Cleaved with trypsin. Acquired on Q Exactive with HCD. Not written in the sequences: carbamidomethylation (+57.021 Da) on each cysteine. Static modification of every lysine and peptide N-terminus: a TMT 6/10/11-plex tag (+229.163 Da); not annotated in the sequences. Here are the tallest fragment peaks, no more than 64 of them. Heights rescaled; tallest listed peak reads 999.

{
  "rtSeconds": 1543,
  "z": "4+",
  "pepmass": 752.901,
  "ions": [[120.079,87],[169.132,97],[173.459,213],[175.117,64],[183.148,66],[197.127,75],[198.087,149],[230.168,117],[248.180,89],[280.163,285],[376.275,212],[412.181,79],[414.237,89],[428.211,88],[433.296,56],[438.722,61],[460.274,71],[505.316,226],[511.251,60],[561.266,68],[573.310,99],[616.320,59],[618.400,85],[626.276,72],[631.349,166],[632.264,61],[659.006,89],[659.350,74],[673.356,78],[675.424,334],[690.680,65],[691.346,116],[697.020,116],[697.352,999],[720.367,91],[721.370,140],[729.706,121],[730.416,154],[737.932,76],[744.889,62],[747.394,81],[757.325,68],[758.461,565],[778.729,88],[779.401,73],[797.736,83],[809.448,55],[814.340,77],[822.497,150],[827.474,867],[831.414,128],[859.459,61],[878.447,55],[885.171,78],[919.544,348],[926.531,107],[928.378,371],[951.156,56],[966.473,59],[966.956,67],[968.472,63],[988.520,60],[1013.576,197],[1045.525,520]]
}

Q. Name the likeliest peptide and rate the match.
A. DRPVEFEKEEEQDPFGLEK, probability 99%

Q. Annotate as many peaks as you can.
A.
- F immonium, 120.079
- int. PV-CO, 169.132
- int. PV, 197.127
- tag ion, 230.168
- y1, 376.275
- y6^2, 460.274
- y2, 505.316
- b10^3, 573.310
- b11^3, 616.320
- y3, 618.400
- b12^3, 659.006
- y4, 675.424
- b13^3, 697.352
- b14^3, 729.706
- b8^2, 730.416
- b15^3, 778.729
- b16^3, 797.736
- b5-NH3, 809.448
- y5, 822.497
- b10^2, 859.459
- b18^3, 878.447
- y6, 919.544
- b13^2, 1045.525